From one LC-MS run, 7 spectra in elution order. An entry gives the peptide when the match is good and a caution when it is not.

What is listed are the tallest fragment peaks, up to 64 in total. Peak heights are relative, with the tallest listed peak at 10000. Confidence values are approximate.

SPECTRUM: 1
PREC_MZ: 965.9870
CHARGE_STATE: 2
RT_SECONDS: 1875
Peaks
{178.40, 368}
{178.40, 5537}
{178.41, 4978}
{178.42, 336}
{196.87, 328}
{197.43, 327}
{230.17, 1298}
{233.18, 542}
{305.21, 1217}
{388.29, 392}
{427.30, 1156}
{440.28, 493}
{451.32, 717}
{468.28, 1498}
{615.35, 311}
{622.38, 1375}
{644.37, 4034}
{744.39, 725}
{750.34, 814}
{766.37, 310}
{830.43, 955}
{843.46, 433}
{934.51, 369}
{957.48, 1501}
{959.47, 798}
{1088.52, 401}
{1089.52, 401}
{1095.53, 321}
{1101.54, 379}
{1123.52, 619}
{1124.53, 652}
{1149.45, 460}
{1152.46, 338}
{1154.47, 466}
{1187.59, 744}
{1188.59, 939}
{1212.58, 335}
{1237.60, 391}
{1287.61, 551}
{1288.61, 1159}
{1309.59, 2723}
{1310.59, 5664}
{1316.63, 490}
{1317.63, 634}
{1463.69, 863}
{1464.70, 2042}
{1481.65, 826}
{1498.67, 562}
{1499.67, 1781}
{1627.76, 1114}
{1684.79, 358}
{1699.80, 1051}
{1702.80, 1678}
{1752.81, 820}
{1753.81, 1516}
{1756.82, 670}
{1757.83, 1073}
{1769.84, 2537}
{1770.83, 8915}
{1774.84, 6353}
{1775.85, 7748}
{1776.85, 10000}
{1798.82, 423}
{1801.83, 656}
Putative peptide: [TMTpro]-YFEVEEADGNK[TMTpro] with a sodium ion in place of a proton (+21.982 Da); the site is not settled
Est. probability: 0.40
Next best: none
Peak identities: 305.21: tag ion, 440.28: a1, 451.32: y1, 468.28: b1, 615.35: b2, 622.38: y3, 744.39: b3, 830.43: y5, 843.46: b4, 959.47: y6, 1088.52: y7, 1089.52: y7 13C, 1101.54: b6, 1187.59: y8, 1188.59: y8 13C, 1309.59: b8, 1316.63: y9, 1317.63: y9 13C, 1463.69: y10

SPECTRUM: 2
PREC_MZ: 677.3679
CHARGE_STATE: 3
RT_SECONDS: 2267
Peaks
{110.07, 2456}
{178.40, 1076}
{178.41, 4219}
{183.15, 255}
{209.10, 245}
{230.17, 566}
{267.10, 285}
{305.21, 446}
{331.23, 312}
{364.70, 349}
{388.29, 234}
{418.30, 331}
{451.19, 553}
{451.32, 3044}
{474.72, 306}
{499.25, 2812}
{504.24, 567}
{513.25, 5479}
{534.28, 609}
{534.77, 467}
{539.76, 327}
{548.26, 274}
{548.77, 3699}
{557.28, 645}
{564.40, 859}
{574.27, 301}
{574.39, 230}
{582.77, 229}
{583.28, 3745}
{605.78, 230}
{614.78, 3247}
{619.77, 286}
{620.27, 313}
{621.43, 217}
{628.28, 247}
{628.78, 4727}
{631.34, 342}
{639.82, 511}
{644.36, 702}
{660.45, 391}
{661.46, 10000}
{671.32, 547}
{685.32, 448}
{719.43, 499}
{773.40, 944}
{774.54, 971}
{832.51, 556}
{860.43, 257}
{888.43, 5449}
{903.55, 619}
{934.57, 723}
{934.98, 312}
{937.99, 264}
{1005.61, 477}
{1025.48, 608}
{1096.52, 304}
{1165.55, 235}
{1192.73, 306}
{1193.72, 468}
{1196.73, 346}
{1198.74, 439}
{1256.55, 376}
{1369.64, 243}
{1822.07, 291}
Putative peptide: [TMTpro]-D[Dehydrated]LEEDHAC[Carbamidomethyl]IPIK[TMTpro]
Est. probability: 0.55
Next best: [TMTpro]-DLE[Dehydrated]EDHAC[Carbamidomethyl]IPIK[TMTpro], probability 0.30
Positional isomers that this scan does not fully resolve.
Peak identities (top candidate): 110.07: imm(H), 209.10: HA internal, 305.21: tag ion, 331.23: y3^2, 451.32: y1, 504.24: b6-18^2, 513.25: b6^2, 539.76: b7-18^2, 548.77: b7^2, 564.40: y2, 619.77: b8-18^2, 628.78: b8^2, 644.36: b3, 661.46: y3, 685.32: b9^2, 773.40: b4, 774.54: y4, 860.43: a5, 888.43: b5, 934.57: y5, 1005.61: y6, 1025.48: b6, 1096.52: b7, 1256.55: b8, 1369.64: b9

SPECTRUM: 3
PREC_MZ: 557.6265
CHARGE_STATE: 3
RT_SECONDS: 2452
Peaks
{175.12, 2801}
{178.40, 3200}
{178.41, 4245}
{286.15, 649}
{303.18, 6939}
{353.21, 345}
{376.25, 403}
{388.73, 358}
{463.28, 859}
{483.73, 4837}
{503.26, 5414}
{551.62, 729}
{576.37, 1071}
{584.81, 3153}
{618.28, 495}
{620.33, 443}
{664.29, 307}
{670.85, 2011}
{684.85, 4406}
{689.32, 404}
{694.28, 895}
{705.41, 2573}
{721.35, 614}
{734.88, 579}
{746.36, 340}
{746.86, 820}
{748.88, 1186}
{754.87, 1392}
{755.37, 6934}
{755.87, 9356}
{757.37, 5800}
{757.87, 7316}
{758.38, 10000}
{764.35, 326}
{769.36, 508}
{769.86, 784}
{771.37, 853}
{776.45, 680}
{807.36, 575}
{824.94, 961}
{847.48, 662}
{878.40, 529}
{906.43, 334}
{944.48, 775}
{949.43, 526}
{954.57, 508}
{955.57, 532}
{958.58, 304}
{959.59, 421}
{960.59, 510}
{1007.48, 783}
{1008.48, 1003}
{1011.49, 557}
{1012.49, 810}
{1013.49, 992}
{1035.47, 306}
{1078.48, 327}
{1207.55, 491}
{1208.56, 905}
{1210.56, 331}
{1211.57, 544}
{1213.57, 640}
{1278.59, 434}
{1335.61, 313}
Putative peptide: no reliable match

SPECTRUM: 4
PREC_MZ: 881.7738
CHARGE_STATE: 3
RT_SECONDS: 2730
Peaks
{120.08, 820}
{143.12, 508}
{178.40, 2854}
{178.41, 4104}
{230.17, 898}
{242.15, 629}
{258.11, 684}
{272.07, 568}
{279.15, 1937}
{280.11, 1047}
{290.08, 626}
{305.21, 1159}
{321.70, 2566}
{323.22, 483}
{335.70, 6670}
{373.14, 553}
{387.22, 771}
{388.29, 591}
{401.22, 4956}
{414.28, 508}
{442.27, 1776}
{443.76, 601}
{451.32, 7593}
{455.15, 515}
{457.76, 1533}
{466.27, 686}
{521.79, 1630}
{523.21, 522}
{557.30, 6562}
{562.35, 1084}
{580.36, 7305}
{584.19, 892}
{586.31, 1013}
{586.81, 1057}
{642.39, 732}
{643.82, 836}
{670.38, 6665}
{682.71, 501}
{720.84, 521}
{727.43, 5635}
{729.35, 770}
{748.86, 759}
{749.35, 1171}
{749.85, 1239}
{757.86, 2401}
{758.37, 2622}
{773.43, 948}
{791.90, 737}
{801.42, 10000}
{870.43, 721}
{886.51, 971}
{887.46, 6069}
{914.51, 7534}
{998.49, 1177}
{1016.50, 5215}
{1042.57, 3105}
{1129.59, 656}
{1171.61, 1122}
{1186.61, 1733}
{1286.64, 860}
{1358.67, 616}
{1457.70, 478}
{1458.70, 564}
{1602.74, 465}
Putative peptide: [TMTpro]-HDIMIQEN[Deamidated]GNGLEC[Carbamidomethyl]FEK[TMTpro]
Est. probability: 0.95
Next best: none
Peak identities: 120.08: imm(F), 242.15: IQ internal, 258.11: QE internal, 272.07: EC[Carbamidomethyl]-18 internal, 279.15: b2^2, 290.08: EC[Carbamidomethyl] internal, 305.21: tag ion, 335.70: b3^2, 373.14: QEN[Deamidated] internal, 401.22: b4^2, 414.28: a1, 442.27: b1, 451.32: y1, 457.76: b5^2, 521.79: b6^2, 557.30: b2, 562.35: y2-18, 580.36: y2, 586.31: b7^2, 586.81: b7^2 13C, 642.39: a3, 643.82: b8^2, 670.38: b3, 720.84: b10-17^2, 727.43: y3, 729.35: b10^2, 748.86: b11-18^2, 749.35: b11-17^2, 749.85: b11-17^2 13C, 757.86: b11^2, 758.37: b11^2 13C, 773.43: a4, 801.42: b4, 870.43: y4-17, 886.51: a5, 887.46: y4, 914.51: b5, 998.49: y5-18, 1016.50: y5, 1042.57: b6, 1129.59: y6, 1171.61: b7, 1186.61: y7, 1286.64: b8, 1457.70: b10, 1458.70: b10 13C

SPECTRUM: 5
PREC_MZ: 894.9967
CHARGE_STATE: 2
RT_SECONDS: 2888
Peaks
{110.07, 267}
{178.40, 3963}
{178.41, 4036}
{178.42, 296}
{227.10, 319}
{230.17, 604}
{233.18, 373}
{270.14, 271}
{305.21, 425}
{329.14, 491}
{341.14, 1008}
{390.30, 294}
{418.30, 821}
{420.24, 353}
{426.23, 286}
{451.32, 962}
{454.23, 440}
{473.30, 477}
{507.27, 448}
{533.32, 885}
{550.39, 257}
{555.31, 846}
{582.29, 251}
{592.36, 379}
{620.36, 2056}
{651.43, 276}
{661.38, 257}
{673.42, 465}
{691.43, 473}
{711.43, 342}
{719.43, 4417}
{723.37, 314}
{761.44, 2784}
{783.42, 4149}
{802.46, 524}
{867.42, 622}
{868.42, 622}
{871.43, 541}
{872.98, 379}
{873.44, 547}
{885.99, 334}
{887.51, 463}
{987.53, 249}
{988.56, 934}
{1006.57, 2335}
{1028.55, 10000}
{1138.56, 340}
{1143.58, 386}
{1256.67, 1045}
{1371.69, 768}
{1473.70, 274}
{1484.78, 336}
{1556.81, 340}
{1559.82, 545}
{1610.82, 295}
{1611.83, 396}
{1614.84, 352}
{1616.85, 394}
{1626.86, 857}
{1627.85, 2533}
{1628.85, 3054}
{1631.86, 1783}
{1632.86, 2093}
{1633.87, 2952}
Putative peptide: [TMTpro]-IDIDPEETVK[TMTpro] plus a sodium ion in place of a proton (+21.982 Da), site not determined
Est. probability: 0.90
Next best: none
Peak identities: 305.21: tag ion, 390.30: a1, 418.30: b1, 451.32: y1, 533.32: b2, 550.39: y2, 651.43: y3, 761.44: b4, 802.46: y4, 885.99: precursor-18^2, 987.53: b6, 1028.55: y6, 1138.56: b7, 1143.58: y7, 1256.67: y8, 1371.69: y9

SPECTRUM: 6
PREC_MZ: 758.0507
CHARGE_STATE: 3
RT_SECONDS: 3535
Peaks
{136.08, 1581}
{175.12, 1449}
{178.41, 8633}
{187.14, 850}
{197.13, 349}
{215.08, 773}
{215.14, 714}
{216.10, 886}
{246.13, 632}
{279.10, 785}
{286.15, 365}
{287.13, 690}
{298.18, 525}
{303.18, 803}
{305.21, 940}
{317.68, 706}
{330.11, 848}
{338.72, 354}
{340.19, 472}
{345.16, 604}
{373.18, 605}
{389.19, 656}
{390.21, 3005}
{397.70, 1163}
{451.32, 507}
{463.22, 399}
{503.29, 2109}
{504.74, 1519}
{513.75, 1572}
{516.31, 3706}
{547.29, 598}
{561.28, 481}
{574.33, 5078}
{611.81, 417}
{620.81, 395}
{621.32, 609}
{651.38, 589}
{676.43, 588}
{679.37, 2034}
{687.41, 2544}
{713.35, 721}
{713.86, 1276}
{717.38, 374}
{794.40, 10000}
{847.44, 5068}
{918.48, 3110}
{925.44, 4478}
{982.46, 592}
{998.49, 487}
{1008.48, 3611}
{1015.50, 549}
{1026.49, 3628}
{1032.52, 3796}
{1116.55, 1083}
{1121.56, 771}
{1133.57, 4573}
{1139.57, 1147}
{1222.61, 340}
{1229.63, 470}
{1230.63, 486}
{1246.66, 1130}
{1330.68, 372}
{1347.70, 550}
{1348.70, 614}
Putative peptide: [TMTpro]-PNYDMTLTNAC[Carbamidomethyl]IALSQR
Est. probability: 0.99
Next best: none
Peak identities: 136.08: imm(Y), 175.12: y1, 187.14: TL-28 internal, 197.13: TL-18 internal, 215.14: TL internal, 216.10: TN internal, 279.10: YD internal, 286.15: y2-17, 287.13: TNA internal, 303.18: y2, 305.21: tag ion, 345.16: AC[Carbamidomethyl]I internal, 373.18: y3-17, 390.21: y3, 503.29: y4, 516.31: b2, 574.33: y5, 651.38: a3, 679.37: b3, 687.41: y6, 794.40: b4, 847.44: y7, 918.48: y8, 925.44: b5, 998.49: a6, 1008.48: b6-18, 1015.50: y9-17, 1026.49: b6, 1032.52: y9, 1116.55: y10-17, 1121.56: b7-18, 1133.57: y10, 1139.57: b7, 1222.61: b8-18, 1229.63: y11-17, 1230.63: y11-17 13C, 1246.66: y11, 1330.68: y12-17, 1347.70: y12, 1348.70: y12 13C

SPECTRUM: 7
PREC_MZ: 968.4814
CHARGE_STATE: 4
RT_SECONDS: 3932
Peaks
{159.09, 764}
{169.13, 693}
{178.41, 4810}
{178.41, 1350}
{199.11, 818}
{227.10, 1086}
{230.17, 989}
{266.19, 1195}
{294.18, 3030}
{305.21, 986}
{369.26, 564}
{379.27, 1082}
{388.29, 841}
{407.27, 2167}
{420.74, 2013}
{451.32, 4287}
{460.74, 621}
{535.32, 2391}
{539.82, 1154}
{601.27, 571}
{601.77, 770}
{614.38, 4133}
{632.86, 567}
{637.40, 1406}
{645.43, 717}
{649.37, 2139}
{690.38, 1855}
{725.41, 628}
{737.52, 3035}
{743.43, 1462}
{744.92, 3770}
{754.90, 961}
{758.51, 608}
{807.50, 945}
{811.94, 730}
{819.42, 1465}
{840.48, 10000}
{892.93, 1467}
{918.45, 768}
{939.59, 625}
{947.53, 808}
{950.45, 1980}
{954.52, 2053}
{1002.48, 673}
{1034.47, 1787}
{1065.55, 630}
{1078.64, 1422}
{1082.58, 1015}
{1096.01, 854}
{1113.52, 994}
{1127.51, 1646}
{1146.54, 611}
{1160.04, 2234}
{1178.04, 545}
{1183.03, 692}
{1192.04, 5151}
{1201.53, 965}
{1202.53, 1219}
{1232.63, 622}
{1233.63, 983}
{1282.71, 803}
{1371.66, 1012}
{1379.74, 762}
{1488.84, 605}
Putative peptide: [TMTpro]-K[TMTpro]PEDWDEEM[Oxidation]DGE[Dehydrated]WEPPVIQNPEYK[TMTpro]
Est. probability: 0.75
Next best: [TMTpro]-K[TMTpro]PEDWDEEM[Oxidation]D[Dehydrated]GEWEPPVIQNPEYK[TMTpro], probability 0.10
Positional isomers that this scan does not fully resolve.
Peak identities (top candidate): 159.09: imm(W), 199.11: PE-28 internal, 227.10: PE internal, 294.18: PPV internal, 305.21: tag ion, 369.26: b1^2, 407.27: PPVI internal, 420.74: y4^2, 451.32: y1, 535.32: PPVIQ internal, 539.82: b4^2, 614.38: y2, 632.86: b5^2, 649.37: PPVIQN internal, 690.38: b6^2, 725.41: y3-18, 737.52: b1, 743.43: y3, 744.92: y10^2, 754.90: b7^2, 819.42: b8^2, 840.48: y4, 892.93: b9^2, 950.45: b10^2, 954.52: y5, 1034.47: b12^2, 1065.55: y6-17, 1078.64: b4, 1082.58: y6, 1127.51: b13^2, 1183.03: b14-18^2, 1192.04: b14^2, 1379.74: b6, 1488.84: y10

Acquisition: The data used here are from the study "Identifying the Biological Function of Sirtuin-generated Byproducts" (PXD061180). The sample was prepared from Homo sapiens. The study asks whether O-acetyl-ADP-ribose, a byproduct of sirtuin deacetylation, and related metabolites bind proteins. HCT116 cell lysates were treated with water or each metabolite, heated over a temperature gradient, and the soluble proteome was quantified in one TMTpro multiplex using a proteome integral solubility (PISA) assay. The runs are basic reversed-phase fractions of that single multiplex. Recorded for this sample: strain: HCT116; material: cell lysate; extract: soluble fraction after 48-58 °C heat gradient; multiplexed treatments: water control, O-acetyl-ADP-ribose, ADP-ribose, nicotinamide, NAD, AMP (1 mM each). The proteins underwent trypsin digestion. Fragment spectra were generated by HCD and measured on Orbitrap Fusion Lumos.